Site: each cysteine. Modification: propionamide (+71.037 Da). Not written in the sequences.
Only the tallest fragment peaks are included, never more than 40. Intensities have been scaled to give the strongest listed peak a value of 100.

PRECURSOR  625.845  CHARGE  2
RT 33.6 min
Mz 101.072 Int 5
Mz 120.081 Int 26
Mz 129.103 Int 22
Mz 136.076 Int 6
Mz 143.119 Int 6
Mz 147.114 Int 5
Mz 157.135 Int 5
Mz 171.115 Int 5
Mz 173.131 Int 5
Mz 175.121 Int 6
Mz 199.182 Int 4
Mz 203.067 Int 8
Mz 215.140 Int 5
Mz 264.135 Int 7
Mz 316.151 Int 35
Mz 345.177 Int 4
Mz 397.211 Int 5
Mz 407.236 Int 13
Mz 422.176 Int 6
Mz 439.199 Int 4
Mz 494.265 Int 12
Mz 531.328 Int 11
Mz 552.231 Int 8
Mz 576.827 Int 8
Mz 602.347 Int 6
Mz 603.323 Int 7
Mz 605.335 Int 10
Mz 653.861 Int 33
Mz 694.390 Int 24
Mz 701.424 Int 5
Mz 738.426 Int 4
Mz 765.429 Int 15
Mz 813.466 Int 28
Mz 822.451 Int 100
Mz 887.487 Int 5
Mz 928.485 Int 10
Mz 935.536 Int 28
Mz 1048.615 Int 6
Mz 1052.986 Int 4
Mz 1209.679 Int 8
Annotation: imm Y 136.076; int(LG-CO) 143.119; int(LG) 171.115; y1 175.121; b2 203.067; b3 316.151; y5 531.328; y6 694.390; y7 765.429; y8 822.451; y9 935.536; y10 1048.615
Putative IDs:
  SDLLGAYSLGVR	near certain, 99%
Bond coverage: 7 of 11 | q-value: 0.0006 | From protein: Methylenetetrahydrofolate reductase (SAMN02745219_00964, A0A1M6DLP4) | Position in protein: 91-102 | Residues whose order the peaks leave open: S1-D2, S8-V11

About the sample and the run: Species: Desulfofundulus sp. TPOSR. Conditions of this sample: strain: TPOSR (DSM 110707); genome: GCF_011393055.1; material: cells; treatment: lactate (20 mM) as electron donor; time: mid-exponential phase. Digest: trypsin. Note that the data were acquired on Orbitrap Exploris 480 with HCD fragmentation.